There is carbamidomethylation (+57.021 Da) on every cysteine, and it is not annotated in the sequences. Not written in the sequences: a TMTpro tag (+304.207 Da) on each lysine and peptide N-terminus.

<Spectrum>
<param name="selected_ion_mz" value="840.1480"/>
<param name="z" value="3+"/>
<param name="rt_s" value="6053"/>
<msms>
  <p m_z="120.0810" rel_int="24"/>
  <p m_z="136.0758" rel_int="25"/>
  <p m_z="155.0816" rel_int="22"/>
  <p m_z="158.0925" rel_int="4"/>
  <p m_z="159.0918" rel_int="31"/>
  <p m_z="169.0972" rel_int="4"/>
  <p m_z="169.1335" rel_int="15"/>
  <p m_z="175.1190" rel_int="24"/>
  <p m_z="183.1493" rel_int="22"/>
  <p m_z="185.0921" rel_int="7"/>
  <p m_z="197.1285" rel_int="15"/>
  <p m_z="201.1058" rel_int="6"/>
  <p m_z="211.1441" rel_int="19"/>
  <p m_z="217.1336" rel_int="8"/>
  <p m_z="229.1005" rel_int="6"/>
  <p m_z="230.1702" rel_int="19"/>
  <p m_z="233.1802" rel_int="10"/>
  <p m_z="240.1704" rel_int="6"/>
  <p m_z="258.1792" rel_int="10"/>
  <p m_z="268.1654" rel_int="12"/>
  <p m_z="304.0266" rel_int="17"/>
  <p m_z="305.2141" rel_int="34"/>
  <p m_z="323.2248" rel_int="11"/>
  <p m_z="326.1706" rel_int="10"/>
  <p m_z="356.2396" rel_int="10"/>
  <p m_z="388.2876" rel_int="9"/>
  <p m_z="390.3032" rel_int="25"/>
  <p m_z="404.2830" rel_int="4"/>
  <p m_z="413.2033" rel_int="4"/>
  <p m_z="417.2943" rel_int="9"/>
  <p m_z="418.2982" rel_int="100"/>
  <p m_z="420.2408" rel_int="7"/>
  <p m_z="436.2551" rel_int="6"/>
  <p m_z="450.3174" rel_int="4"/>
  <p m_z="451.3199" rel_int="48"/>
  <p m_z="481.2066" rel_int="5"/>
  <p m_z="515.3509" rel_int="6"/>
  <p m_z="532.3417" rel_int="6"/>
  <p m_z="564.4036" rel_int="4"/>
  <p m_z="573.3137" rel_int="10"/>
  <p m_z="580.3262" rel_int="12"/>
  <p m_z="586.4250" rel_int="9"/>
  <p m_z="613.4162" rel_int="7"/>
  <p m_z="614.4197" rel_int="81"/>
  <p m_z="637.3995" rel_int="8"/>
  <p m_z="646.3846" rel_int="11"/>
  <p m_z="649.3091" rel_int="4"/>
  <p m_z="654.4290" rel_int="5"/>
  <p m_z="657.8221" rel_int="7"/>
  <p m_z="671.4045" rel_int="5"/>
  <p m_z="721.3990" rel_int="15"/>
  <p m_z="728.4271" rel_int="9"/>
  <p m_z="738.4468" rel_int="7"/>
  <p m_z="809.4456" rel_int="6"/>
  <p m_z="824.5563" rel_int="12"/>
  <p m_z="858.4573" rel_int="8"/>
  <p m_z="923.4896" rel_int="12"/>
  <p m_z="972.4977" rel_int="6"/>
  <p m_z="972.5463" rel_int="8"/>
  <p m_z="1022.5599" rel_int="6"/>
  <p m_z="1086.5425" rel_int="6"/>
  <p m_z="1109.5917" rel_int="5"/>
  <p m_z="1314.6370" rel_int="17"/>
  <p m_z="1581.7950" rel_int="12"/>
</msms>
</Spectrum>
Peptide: IPVPILPGLPMNNHGNYIVR
Match confidence: 99%
Formula: C110[13C]7H189N29[15N]2O28S
Calculated mass: 2517.4215 Da
Mass error: +0.3 ppm
Share of listed intensity explained: 57%
Bonds covered: 11 of 19
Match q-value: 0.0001
Organism: Rattus norvegicus
Observed mass: 2517.422 Da
Peaks accounted for: 175.1190: y1+; 721.3990: y6+; 858.4573: y7+; 972.4977: y8+; 1086.5425: y9+; 1314.6370: y11+; 657.8221: y11++; 1581.7950: y14+; 418.2982: b1+; 515.3509: b2+; 614.4197: b3+; 824.5563: b5+; 158.0925: y1-NH3+; 649.3091: y11-NH3++; 390.3032: a1+; 586.4250: a3+; 155.0816: internal PG; 169.1335: internal PV-CO; 183.1493: internal PI-CO; 197.1285: internal PV; 201.1058: internal PM-CO; 211.1441: internal PI; 229.1005: internal PM; 268.1654: internal LPG; 136.0758: imm Y; 305.2141: intact tag

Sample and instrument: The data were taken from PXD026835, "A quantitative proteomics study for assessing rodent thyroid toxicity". The sample was prepared from Rattus norvegicus. Recorded for this sample: strain: Wistar (RjHan:WI), male; material: liver; fraction: 2. The peptides result from digestion with trypsin. Instrument and fragmentation method: Q Exactive HF, HCD.